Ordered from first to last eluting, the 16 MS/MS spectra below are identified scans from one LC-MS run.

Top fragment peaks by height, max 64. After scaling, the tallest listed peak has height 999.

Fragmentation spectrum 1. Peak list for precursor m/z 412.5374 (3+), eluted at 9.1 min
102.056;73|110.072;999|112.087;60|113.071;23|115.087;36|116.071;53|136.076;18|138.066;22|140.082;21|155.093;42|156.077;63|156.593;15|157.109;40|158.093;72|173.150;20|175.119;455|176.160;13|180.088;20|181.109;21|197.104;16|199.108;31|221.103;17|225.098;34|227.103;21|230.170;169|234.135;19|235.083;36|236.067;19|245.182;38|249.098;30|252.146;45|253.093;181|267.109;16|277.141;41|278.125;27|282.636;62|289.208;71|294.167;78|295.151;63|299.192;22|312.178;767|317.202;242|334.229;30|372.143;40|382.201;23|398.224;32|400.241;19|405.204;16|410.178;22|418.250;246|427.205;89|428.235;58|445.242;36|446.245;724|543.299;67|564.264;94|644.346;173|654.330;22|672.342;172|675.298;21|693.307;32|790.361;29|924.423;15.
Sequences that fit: {"(tmt)-SEPEHDHR": "secure"}
PTMs: a TMT 6/10/11-plex tag on the N-terminus; Precursor error: +0.8 ppm; Protein: Cytochrome c1, heme protein, mitochondrial (Cyc1, Q9D0M3); Taxon: Mus musculus
Labelled peaks: 110.072 -> immonium H, 312.178 -> y2, 446.245 -> b2, 175.119 -> y1, 418.250 -> a2, 317.202 -> b1, 253.093 -> int(HD), 644.346 -> a4, 672.342 -> b4, 230.170 -> cleaved tag, 564.264 -> y4, 427.205 -> y3, 294.167 -> y2-H2O, 102.056 -> immonium E, 158.093 -> y1-NH3, 289.208 -> a1, 543.299 -> b3, 295.151 -> y2-NH3, 282.636 -> y4²⁺, 112.087 -> immonium R-NH3, 428.235 -> b2-H2O, 157.109 -> y1-H2O, 225.098 -> int(HD-CO), 693.307 -> y5, 199.108 -> int(EP-CO), 249.098 -> int(EH-H2O), 790.361 -> y6, 410.178 -> y3-NH3, 654.330 -> b4-H2O, 675.298 -> y5-H2O, 227.103 -> int(EP), 267.109 -> int(EH), 405.204 -> b5²⁺, 156.593 -> y2²⁺, 924.423 -> b6

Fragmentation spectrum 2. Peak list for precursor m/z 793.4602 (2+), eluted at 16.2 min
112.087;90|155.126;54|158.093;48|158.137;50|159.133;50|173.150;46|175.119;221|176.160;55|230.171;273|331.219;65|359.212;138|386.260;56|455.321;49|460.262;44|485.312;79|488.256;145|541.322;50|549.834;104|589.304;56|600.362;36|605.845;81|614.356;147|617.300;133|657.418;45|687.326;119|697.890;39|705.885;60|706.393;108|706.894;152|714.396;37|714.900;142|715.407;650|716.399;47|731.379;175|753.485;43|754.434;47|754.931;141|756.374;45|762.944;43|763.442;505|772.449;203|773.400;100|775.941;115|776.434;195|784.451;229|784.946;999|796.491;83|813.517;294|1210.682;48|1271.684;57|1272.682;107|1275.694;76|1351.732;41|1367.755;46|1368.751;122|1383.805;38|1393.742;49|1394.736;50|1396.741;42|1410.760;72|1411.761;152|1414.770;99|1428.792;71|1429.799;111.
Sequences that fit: {"(tmt)-EEERPK(tmt)PSR": "secure"}
PTMs: a TMT 6/10/11-plex tag on the N-terminus and a TMT 6/10/11-plex tag on K6; Precursor error: +4.3 ppm; Protein: Troponin T, slow skeletal muscle (Tnnt1, O88346); Taxon: Mus musculus
Labelled peaks: 784.946 -> p-NH3²⁺, 813.517 -> y5, 230.171 -> cleaved tag, 784.451 -> p-H2O²⁺, 175.119 -> y1, 614.356 -> b6²⁺, 488.256 -> b2, 359.212 -> b1, 617.300 -> b3, 549.834 -> y7²⁺, 773.400 -> b4, 112.087 -> immonium R-NH3, 796.491 -> y5-NH3, 605.845 -> b6-NH3²⁺, 485.312 -> y6²⁺, 331.219 -> a1, 589.304 -> a3, 541.322 -> y7-NH3²⁺, 455.321 -> int(PK(tmt)), 1210.682 -> b6-NH3, 158.093 -> y1-NH3, 756.374 -> b4-NH3, 460.262 -> a2, 697.890 -> b8-NH3²⁺

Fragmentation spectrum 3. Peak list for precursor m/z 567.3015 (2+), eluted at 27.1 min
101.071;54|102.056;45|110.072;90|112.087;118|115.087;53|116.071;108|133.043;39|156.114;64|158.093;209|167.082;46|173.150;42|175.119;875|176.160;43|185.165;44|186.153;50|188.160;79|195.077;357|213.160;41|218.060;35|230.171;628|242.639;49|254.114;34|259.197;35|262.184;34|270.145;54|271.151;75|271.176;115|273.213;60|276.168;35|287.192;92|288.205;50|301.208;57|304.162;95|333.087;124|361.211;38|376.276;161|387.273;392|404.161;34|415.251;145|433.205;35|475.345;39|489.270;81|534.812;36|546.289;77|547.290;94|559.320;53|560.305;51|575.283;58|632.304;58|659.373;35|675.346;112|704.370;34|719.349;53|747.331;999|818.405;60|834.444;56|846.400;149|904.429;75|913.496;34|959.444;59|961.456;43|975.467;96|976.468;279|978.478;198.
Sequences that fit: {"(tmt)-GQC(cam)GDVLR": "secure"}
PTMs: a TMT 6/10/11-plex tag on the N-terminus and carbamidomethylation on C3; Precursor error: +2.0 ppm
Labelled peaks: 747.331 -> b5, 175.119 -> y1, 230.171 -> cleaved tag, 387.273 -> y3, 158.093 -> y1-NH3, 846.400 -> b6, 415.251 -> b2, 333.087 -> int(C(cam)GD), 112.087 -> immonium R-NH3, 271.176 -> y2-NH3, 547.290 -> a3, 287.192 -> b1, 818.405 -> a6, 575.283 -> b3, 632.304 -> b4, 101.071 -> immonium Q, 559.320 -> y5, 719.349 -> y6, 288.205 -> y2, 185.165 -> int(VL-CO), 213.160 -> int(VL), 133.043 -> immonium C(cam), 259.197 -> a1, 218.060 -> int(C(cam)G)

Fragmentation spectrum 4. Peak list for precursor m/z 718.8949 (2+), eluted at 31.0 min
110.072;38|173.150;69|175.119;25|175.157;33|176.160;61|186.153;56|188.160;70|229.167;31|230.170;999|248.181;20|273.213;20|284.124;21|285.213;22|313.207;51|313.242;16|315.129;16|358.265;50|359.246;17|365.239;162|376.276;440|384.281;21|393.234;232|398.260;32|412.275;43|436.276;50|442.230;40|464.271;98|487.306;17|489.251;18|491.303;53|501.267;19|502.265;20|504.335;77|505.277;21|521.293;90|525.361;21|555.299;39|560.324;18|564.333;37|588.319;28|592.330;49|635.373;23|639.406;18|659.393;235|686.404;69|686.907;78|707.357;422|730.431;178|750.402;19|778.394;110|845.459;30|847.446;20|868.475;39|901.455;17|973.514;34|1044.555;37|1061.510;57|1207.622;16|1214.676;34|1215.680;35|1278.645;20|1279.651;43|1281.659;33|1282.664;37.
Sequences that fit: {"(tmt)-YAGADAPADK(tmt)": "secure"}
PTMs: a TMT 6/10/11-plex tag on the N-terminus and a TMT 6/10/11-plex tag on K10; Precursor error: +2.8 ppm; Protein: Myosin-7 (Myh7, Q91Z83); Taxon: Mus musculus
Labelled peaks: 230.170 -> cleaved tag, 376.276 -> y1, 707.357 -> b5, 659.393 -> y4, 393.234 -> b1, 730.431 -> y5, 365.239 -> a1, 778.394 -> b6, 464.271 -> b2, 521.293 -> b3, 1061.510 -> b9, 491.303 -> y2, 358.265 -> y1-H2O, 436.276 -> a2, 592.330 -> b4, 564.333 -> a4, 1044.555 -> y9, 973.514 -> y8, 845.459 -> y6, 284.124 -> int(DAP), 750.402 -> a6, 359.246 -> y1-NH3, 315.129 -> int(AGAD)

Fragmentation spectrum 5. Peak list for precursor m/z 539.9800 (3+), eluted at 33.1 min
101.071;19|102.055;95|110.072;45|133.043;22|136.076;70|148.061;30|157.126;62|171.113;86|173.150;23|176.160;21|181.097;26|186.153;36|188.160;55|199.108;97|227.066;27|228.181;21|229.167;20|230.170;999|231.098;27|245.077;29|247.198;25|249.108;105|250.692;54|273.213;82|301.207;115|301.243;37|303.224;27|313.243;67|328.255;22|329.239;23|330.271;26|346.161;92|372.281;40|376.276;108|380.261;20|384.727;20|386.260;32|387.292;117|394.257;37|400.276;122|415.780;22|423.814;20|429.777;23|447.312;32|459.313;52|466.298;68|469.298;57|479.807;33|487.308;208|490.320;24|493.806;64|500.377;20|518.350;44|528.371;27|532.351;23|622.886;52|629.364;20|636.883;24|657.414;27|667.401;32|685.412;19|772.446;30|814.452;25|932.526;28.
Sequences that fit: {"(tmt)-AVSPTETK(tmt)PTE": "secure"}
PTMs: a TMT 6/10/11-plex tag on the N-terminus and a TMT 6/10/11-plex tag on K8; Precursor error: +9.6 ppm; Protein: Titin (Ttn, A2ASS6); Taxon: Mus musculus
Labelled peaks: 230.170 -> cleaved tag, 487.308 -> b3, 400.276 -> b2, 301.207 -> b1, 249.108 -> y2, 102.055 -> immonium E, 346.161 -> y3, 273.213 -> a1, 469.298 -> b3-H2O, 459.313 -> a3, 372.281 -> a2, 667.401 -> b5-H2O, 148.061 -> y1, 231.098 -> y2-H2O, 657.414 -> a5, 814.452 -> b6, 636.883 -> b8²⁺, 685.412 -> b5

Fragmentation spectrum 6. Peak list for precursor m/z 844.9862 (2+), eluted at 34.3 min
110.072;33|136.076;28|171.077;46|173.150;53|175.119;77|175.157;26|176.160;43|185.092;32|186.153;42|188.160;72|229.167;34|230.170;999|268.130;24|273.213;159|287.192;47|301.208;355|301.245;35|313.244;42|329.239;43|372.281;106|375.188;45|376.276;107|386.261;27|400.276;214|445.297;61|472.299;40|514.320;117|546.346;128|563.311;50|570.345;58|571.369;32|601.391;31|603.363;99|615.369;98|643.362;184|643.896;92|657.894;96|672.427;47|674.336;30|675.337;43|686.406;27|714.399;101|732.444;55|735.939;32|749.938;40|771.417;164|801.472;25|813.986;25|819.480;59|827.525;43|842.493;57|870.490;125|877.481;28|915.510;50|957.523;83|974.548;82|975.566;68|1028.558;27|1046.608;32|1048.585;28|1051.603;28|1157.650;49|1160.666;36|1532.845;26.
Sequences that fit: {"(tmt)-AVNEAGVSK(tmt)PSAT": "secure"}
PTMs: a TMT 6/10/11-plex tag on the N-terminus and a TMT 6/10/11-plex tag on K9; Precursor error: +4.0 ppm; Protein: Titin (Ttn, A2ASS6); Taxon: Mus musculus
Labelled peaks: 230.170 -> cleaved tag, 301.208 -> b1, 400.276 -> b2, 643.362 -> b4, 771.417 -> b6, 273.213 -> a1, 870.490 -> b7, 514.320 -> b3, 372.281 -> a2, 714.399 -> b5, 615.369 -> a4, 657.894 -> b9²⁺, 957.523 -> b8, 975.566 -> y8, 445.297 -> int(SK(tmt)), 819.480 -> y6, 842.493 -> a7, 732.444 -> y5, 375.188 -> y4, 749.938 -> b11²⁺, 1046.608 -> y9, 185.092 -> int(PS), 601.391 -> int(GVSK(tmt)), 686.406 -> a5, 801.472 -> y6-H2O

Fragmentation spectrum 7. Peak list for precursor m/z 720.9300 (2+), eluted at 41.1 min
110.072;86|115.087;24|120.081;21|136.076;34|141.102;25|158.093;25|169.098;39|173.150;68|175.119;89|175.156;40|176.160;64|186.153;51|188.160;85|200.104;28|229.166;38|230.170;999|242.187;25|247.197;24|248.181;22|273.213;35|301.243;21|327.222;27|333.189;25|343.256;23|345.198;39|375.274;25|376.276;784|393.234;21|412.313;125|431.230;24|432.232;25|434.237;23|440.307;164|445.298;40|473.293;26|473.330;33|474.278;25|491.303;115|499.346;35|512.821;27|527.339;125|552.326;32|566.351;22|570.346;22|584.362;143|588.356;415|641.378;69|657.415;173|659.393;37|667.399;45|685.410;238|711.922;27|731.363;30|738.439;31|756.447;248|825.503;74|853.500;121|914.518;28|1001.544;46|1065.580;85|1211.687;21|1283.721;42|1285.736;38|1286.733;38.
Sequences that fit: {"(tmt)-PLSGTPAPN(deam)K(tmt)": "secure"}
PTMs: a TMT 6/10/11-plex tag on the N-terminus, deamidation on N9 and a TMT 6/10/11-plex tag on K10; Precursor error: +4.5 ppm; Protein: Myozenin-1 (Myoz1, Q9JK37); Taxon: Mus musculus
Labelled peaks: 230.170 -> cleaved tag, 376.276 -> y1, 588.356 -> y3, 756.447 -> y5, 685.410 -> b5, 657.415 -> a5, 440.307 -> b2, 584.362 -> b4, 412.313 -> a2, 527.339 -> b3, 853.500 -> b7, 491.303 -> y2, 1065.580 -> b9, 825.503 -> a7, 641.378 -> y4-H2O, 1001.544 -> y8, 667.399 -> b5-H2O, 169.098 -> int(PA), 659.393 -> y4, 499.346 -> a3, 914.518 -> y7, 327.222 -> b1, 711.922 -> p-H2O²⁺, 473.293 -> y2-H2O, 474.278 -> y2-NH3, 141.102 -> int(PA-CO), 570.346 -> y3-H2O, 566.351 -> b4-H2O

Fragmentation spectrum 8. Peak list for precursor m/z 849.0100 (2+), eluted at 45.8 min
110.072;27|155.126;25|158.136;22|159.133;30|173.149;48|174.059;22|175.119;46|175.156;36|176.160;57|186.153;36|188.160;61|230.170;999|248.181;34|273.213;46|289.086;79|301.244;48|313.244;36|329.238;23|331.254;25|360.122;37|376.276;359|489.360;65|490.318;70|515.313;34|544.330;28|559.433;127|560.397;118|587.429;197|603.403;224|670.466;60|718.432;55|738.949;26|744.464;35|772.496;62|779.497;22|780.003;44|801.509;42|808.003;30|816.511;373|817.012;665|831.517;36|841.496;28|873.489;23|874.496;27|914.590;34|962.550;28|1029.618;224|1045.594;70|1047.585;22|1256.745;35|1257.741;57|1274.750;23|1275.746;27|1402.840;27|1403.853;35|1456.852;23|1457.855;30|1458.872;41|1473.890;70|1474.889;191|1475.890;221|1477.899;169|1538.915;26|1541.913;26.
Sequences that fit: {"(tmt)-K(tmt)M(ox)MLDLNK(tmt) with an M+1 precursor": "probable", "(tmt)-K(tmt)MM(ox)LDLNK(tmt) with an M+1 precursor": "outside chance"}
The site of the modification is ambiguous.
PTMs: a TMT 6/10/11-plex tag on the N-terminus, a TMT 6/10/11-plex tag on K1, oxidation on M2 and a TMT 6/10/11-plex tag on K8; Protein: Trifunctional enzyme subunit beta, mitochondrial (Hadhb, Q99JY0); Taxon: Mus musculus
Labelled peaks, taking the likeliest candidate: 230.170 -> cleaved tag, 817.012 -> p-CH4SO²⁺ M+1, 816.511 -> p-CH4SO²⁺, 376.276 -> y1, 1029.618 -> b5-CH4SO, 603.403 -> y3, 587.429 -> b1, 559.433 -> a1, 1045.594 -> y7-CH4SO, 490.318 -> y2, 670.466 -> b2-CH4SO, 1257.741 -> b7-CH4SO M+1, 718.432 -> y4, 801.509 -> b3-CH4SO, 831.517 -> y5, 1256.745 -> b7-CH4SO, 914.590 -> b4-CH4SO, 962.550 -> y6

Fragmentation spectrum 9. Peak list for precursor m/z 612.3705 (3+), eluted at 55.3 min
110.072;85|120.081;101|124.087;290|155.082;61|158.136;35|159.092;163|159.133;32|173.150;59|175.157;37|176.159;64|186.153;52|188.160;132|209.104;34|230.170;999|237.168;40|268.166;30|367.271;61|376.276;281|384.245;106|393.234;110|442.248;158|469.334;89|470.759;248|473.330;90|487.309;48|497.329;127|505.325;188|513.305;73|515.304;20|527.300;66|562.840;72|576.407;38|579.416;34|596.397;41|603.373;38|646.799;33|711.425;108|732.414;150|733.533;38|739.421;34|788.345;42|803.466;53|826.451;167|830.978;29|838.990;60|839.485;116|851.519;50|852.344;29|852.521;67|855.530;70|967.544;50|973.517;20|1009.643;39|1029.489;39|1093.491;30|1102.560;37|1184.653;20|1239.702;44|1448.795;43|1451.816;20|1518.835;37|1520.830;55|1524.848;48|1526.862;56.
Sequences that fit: {"(tmt)-PGLVDDFEK(tmt)K(tmt)": "secure"}
PTMs: a TMT 6/10/11-plex tag on the N-terminus, a TMT 6/10/11-plex tag on K9 and a TMT 6/10/11-plex tag on K10; Precursor error: +4.8 ppm; Protein: ATP synthase peripheral stalk subunit d, mitochondrial (Atp5pd, Q9DCX2); Taxon: Mus musculus
Labelled peaks: 230.170 -> cleaved tag, 376.276 -> y1, 505.325 -> y4²⁺, 826.451 -> b6, 497.329 -> b3, 711.425 -> b5, 384.245 -> b2, 120.081 -> immonium F, 469.334 -> a3, 562.840 -> y5²⁺, 367.271 -> y2²⁺, 1239.702 -> y6, 596.397 -> b4, 1009.643 -> y4, 733.533 -> y2, 1102.560 -> b8, 973.517 -> b7

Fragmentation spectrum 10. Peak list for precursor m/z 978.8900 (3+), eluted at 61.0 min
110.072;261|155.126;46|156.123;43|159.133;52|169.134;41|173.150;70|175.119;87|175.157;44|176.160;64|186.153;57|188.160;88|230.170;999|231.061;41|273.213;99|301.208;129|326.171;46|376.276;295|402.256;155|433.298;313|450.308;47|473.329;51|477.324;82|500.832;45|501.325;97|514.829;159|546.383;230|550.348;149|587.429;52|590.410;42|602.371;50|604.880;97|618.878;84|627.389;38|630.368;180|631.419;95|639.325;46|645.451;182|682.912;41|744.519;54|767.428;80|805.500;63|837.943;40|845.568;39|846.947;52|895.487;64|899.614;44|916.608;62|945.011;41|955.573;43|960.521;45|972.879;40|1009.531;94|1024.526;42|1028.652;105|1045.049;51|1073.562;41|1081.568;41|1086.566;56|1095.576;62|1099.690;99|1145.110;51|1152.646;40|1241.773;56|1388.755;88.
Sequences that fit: {"(tmt)-ATVEHQENRPSLTPVEATVVLGK(tmt) with an M+1 precursor": "secure"}
PTMs: a TMT 6/10/11-plex tag on the N-terminus and a TMT 6/10/11-plex tag on K23; Protein: [Pyruvate dehydrogenase (acetyl-transferring)] kinase isozyme 4, mitochondrial (Pdk4, O70571); Taxon: Mus musculus
Labelled peaks: 230.170 -> cleaved tag, 433.298 -> y2, 376.276 -> y1, 110.072 -> immonium H, 546.383 -> y3, 645.451 -> y4, 630.368 -> b4, 402.256 -> b2, 301.208 -> b1, 273.213 -> a1, 501.325 -> b3, 1009.531 -> b16²⁺, 767.428 -> b5, 895.487 -> b6, 1095.576 -> b18²⁺, 916.608 -> y7, 1086.566 -> b18-H2O²⁺, 1241.773 -> y10, 744.519 -> y5, 846.947 -> b13²⁺, 1045.049 -> b17²⁺, 1145.110 -> b19²⁺, 473.329 -> a3, 602.371 -> a4, 639.325 -> b9-NH3²⁺, 326.171 -> int(PVE), 955.573 -> y16²⁺, 1024.526 -> b7, 945.011 -> b15²⁺, 1152.646 -> y19²⁺, 837.943 -> b13-H2O²⁺, 972.879 -> p-NH3³⁺, 845.568 -> y6

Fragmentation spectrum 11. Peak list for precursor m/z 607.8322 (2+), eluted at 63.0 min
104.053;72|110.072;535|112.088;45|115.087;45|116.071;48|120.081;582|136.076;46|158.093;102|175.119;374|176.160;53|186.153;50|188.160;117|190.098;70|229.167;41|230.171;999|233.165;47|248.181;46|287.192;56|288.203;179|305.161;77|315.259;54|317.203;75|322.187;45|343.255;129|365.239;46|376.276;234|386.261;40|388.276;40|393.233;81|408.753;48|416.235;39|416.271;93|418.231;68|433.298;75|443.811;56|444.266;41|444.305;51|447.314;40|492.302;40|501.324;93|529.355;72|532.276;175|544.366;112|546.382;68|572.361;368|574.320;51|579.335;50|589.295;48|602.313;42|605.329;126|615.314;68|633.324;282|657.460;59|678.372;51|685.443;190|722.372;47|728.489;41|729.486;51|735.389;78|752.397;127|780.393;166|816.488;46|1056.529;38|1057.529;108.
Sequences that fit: {"(tmt)-GMNTFLFR": "secure"}
PTMs: a TMT 6/10/11-plex tag on the N-terminus; Precursor error: +1.5 ppm; Protein: AMP deaminase 1 (Ampd1, Q3V1D3); Taxon: Mus musculus
Labelled peaks: 230.171 -> cleaved tag, 120.081 -> immonium F, 175.119 -> y1, 633.324 -> b4, 532.276 -> b3, 780.393 -> b5, 752.397 -> a5, 605.329 -> a4, 158.093 -> y1-NH3, 305.161 -> y2-NH3, 104.053 -> immonium M, 418.231 -> b2, 615.314 -> b4-H2O, 287.192 -> b1, 112.088 -> immonium R-NH3, 322.187 -> y2

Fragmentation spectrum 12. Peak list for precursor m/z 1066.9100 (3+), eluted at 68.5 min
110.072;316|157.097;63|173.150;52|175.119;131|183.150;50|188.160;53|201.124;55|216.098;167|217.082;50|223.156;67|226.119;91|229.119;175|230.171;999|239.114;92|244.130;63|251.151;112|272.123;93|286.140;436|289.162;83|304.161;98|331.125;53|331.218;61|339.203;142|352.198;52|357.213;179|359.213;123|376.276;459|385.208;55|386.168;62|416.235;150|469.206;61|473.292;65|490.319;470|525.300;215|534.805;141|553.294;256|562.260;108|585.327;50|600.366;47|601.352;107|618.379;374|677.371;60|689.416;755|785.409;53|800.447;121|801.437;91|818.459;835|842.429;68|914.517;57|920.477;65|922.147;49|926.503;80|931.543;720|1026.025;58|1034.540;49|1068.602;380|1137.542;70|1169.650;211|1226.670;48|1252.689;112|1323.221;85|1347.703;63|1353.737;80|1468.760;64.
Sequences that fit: {"(tmt)-EGHPIYPQLRPGYIPIPVLHEGSENR with an M+1 precursor": "probable"}
PTMs: a TMT 6/10/11-plex tag on the N-terminus; Protein: BAG family molecular chaperone regulator 3 (Bag3, Q9JLV1); Taxon: Mus musculus
Labelled peaks: 230.171 -> cleaved tag, 110.072 -> immonium H, 553.294 -> b3, 525.300 -> a3, 416.235 -> b2, 175.119 -> y1, 359.213 -> b1, 562.260 -> y5, 1323.221 -> y23²⁺, 289.162 -> y2, 926.503 -> b6, 1347.703 -> y12, 331.218 -> a1

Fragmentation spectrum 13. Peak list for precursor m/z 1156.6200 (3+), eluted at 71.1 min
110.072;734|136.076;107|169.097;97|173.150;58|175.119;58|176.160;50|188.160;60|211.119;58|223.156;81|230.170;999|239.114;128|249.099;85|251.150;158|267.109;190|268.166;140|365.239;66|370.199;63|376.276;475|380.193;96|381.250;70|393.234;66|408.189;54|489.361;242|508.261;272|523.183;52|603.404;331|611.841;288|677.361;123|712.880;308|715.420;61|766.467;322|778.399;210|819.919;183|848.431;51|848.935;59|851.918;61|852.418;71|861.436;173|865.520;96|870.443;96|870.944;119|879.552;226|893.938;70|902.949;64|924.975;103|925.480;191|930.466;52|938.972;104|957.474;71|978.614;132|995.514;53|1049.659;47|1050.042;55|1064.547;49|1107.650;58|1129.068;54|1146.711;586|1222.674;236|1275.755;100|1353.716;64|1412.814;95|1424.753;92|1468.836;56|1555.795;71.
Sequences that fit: {"(tmt)-YDK(tmt)IEDMAMM(ox)THLHEPAVLYNLK(tmt) with an M+2 precursor": "secure"}
PTMs: a TMT 6/10/11-plex tag on the N-terminus, a TMT 6/10/11-plex tag on K3, oxidation on M10 and a TMT 6/10/11-plex tag on K23
Labelled peaks: 230.170 -> cleaved tag, 110.072 -> immonium H, 1146.711 -> y8, 376.276 -> y1, 603.404 -> y3, 766.467 -> y4, 712.880 -> b8²⁺, 611.841 -> b6²⁺, 508.261 -> b2, 489.361 -> y2, 1222.674 -> b6, 879.552 -> y5, 778.399 -> b9²⁺, 267.109 -> int(HE), 251.150 -> int(HL), 268.166 -> int(PAV), 239.114 -> int(TH), 677.361 -> b7²⁺, 136.076 -> immonium Y, 1275.755 -> y9, 169.097 -> int(PA), 865.520 -> b3, 380.193 -> int(LHE), 1412.814 -> y10, 1424.753 -> b8, 249.099 -> int(HE-H2O), 223.156 -> int(HL-CO), 1555.795 -> b9, 852.418 -> b10²⁺ M+1, 381.250 -> int(PAVL), 393.234 -> b1, 365.239 -> a1, 1353.716 -> b7, 851.918 -> b10²⁺, 715.420 -> int(DK(tmt)IE), 1107.650 -> b5, 211.119 -> int(TH-CO), 1049.659 -> y7

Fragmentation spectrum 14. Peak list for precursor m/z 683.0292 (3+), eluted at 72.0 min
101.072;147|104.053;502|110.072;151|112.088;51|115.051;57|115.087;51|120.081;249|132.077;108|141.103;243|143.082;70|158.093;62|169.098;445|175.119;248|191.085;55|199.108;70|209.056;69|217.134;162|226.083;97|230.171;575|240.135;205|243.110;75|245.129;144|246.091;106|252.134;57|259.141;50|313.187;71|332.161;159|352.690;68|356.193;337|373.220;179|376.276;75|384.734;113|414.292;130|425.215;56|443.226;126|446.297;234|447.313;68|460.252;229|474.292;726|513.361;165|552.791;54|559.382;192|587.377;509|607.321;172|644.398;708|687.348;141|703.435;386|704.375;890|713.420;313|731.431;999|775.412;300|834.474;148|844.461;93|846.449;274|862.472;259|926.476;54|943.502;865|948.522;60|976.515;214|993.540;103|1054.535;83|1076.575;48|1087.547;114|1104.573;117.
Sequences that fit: {"(tmt)-PFLGSMNQPAAPFSPTR": "secure"}
PTMs: a TMT 6/10/11-plex tag on the N-terminus; Precursor error: +4.8 ppm; Protein: Synaptopodin-2 (Synpo2, Q91YE8); Taxon: Mus musculus
Labelled peaks: 731.431 -> b5, 704.375 -> y6, 943.502 -> y9, 474.292 -> b2, 644.398 -> b4, 230.171 -> cleaved tag, 587.377 -> b3, 104.053 -> immonium M, 169.098 -> int(PA), 703.435 -> a5, 356.193 -> y3-NH3, 713.420 -> b5-H2O, 775.412 -> y7, 846.449 -> y8, 862.472 -> b6, 120.081 -> immonium F, 175.119 -> y1, 141.103 -> int(PA-CO), 446.297 -> a2, 460.252 -> y4, 976.515 -> b7, 240.135 -> int(PAA), 559.382 -> a3, 373.220 -> y3, 607.321 -> y5, 217.134 -> int(PF-CO), 332.161 -> int(PFS), 834.474 -> a6, 101.072 -> immonium Q, 245.129 -> int(PF), 687.348 -> y6-NH3, 443.226 -> y4-NH3, 1104.573 -> b8, 1087.547 -> b8-NH3, 246.091 -> int(MN), 844.461 -> b6-H2O, 1054.535 -> y10-NH3, 243.110 -> int(NQ), 199.108 -> int(PT), 143.082 -> int(AA), 352.690 -> y6²⁺, 158.093 -> y1-NH3, 948.522 -> a7, 926.476 -> y9-NH3, 115.087 -> int(AA-CO), 112.088 -> immonium R-NH3, 259.141 -> y2-NH3, 1076.575 -> a8

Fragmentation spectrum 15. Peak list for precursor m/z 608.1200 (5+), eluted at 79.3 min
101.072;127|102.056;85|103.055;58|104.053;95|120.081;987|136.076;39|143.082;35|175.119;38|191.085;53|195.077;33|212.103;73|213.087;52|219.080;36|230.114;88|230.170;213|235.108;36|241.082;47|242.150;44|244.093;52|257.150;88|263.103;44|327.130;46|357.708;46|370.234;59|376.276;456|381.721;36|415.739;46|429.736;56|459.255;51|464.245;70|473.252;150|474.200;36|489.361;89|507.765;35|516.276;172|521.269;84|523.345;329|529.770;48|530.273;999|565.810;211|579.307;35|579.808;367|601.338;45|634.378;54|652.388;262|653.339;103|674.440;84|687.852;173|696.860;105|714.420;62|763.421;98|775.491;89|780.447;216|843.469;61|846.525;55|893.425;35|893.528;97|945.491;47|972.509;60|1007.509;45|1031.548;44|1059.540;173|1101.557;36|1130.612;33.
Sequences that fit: {"(tmt)-RAGAEGSSNVFSMFDQTQIQEFK(tmt) with an M+1 precursor": "probable"}
PTMs: a TMT 6/10/11-plex tag on the N-terminus and a TMT 6/10/11-plex tag on K23; Protein: Myosin regulatory light chain 11 (Myl11, P97457); Taxon: Mus musculus
Labelled peaks: 530.273 -> b9²⁺, 120.081 -> immonium F, 376.276 -> y1, 579.808 -> b10²⁺, 523.345 -> y2, 652.388 -> y3, 780.447 -> y4, 230.170 -> cleaved tag, 1059.540 -> b9, 687.852 -> b12-H2O²⁺, 473.252 -> b8²⁺, 101.072 -> immonium Q, 696.860 -> b12²⁺, 653.339 -> b11²⁺, 763.421 -> y4-NH3, 893.528 -> y5, 104.053 -> immonium M, 230.114 -> int(QT), 102.056 -> immonium E, 521.269 -> b9-H2O²⁺, 212.103 -> int(QT-H2O), 464.245 -> b8-H2O²⁺, 429.736 -> b7²⁺, 634.378 -> y3-H2O, 191.085 -> int(SM-CO), 244.093 -> int(DQ), 945.491 -> b8, 357.708 -> b5²⁺, 1031.548 -> a9, 263.103 -> int(FD), 242.150 -> int(QI), 381.721 -> y4-H2O²⁺, 235.108 -> int(FS), 219.080 -> int(SM), 893.425 -> b15²⁺

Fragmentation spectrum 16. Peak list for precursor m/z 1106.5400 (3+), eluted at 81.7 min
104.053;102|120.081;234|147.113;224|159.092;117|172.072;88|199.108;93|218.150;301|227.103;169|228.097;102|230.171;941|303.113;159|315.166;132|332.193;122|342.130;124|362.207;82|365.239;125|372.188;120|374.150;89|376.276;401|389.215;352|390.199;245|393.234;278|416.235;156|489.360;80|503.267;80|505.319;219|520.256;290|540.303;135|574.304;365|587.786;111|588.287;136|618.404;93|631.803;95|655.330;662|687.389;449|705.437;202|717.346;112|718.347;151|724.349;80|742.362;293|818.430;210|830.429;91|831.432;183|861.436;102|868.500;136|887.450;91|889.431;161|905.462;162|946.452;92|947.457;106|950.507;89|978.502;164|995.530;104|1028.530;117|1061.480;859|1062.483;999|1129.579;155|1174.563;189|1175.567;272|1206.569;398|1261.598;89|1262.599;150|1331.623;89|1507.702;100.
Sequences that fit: {"(tmt)-ADSAIMSWDIPEDDGGGEITC(cam)YSIEK(tmt)": "probable"}
PTMs: a TMT 6/10/11-plex tag on the N-terminus, carbamidomethylation on C21 and a TMT 6/10/11-plex tag on K26; Precursor error: +13.9 ppm; Protein: Titin (Ttn, A2ASS6); Taxon: Mus musculus
Labelled peaks: 230.171 -> cleaved tag, 687.389 -> b5, 376.276 -> y1, 1206.569 -> b9, 574.304 -> b4, 505.319 -> y2, 818.430 -> b6, 705.437 -> y4, 905.462 -> b7, 416.235 -> b2, 1129.579 -> y7, 868.500 -> y5, 342.130 -> int(PED), 1028.530 -> y6, 159.092 -> immonium W, 104.053 -> immonium M, 618.404 -> y3, 887.450 -> b7-H2O, 172.072 -> int(GGG), 503.267 -> b3

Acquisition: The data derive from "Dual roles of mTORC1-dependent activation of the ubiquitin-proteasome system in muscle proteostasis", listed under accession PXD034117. The sample was obtained from Mus musculus. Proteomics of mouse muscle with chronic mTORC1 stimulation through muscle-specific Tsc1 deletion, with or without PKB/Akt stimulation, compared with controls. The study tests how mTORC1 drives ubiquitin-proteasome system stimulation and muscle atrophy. Sample details: material: skeletal muscle. Peptides were generated by digestion with trypsin. Acquisition instrument: Q Exactive HF.